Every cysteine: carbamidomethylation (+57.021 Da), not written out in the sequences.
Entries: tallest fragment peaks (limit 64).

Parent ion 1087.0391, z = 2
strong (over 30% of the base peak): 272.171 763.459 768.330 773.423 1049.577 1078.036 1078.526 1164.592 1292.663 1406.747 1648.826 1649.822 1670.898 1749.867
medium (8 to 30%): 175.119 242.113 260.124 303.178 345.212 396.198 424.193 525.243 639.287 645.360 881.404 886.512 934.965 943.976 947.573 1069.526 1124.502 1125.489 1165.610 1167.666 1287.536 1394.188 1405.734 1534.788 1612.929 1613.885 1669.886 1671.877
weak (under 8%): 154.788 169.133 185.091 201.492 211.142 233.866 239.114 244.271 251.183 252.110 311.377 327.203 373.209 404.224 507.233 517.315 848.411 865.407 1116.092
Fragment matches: 175.119 (y1); 303.178 (y3); 404.224 (y4); 517.315 (y5); 645.360 (y6); 773.423 (y7); 886.512 (y8); 1049.577 (y9); 1164.592 (y10); 1292.663 (y11); 1405.734 (y12); 1534.788 (y13); 1648.826 (y14); 1749.867 (y15); 943.976 (y16++); 424.193 (b4); 525.243 (b5); 639.287 (b6); 768.330 (b7); 881.404 (b8); 1124.502 (b10); 1287.536 (b11); 934.965 (y16-H2O++); 507.233 (b5-H2O); 396.198 (a4); 1078.036 (precursor-H2O++); 1078.526 (precursor-NH3++); 239.114 (HT internal); 252.110 (NH internal); 1406.747 (y12 isotope); 1649.822 (y14 isotope)
Sequence: ATNHTNEIQDYLQQLTGAR
Certainty: near certain
Runners-up: none
Mods: none; Share of listed intensity explained: 66%; Backbone bonds with an ion: 15 of 18; Precursor neutral mass: 2172.064 Da

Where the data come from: Taxon: Homo sapiens. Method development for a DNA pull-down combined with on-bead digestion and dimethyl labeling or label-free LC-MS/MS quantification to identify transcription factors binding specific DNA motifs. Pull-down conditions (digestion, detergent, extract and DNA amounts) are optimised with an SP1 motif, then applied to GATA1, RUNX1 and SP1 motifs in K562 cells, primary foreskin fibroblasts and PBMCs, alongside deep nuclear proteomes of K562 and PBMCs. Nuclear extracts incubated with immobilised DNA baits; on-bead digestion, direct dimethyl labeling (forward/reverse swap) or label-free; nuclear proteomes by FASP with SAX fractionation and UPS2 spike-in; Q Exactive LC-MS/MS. Sample details: material: peripheral blood mononuclear cell nuclear extract; treatment: none (nuclear proteome); extract: nuclear extract, FASP digest; method: label-free, SAX fractionation; fraction: SAX pH 4. Fragmentation mode: HCD.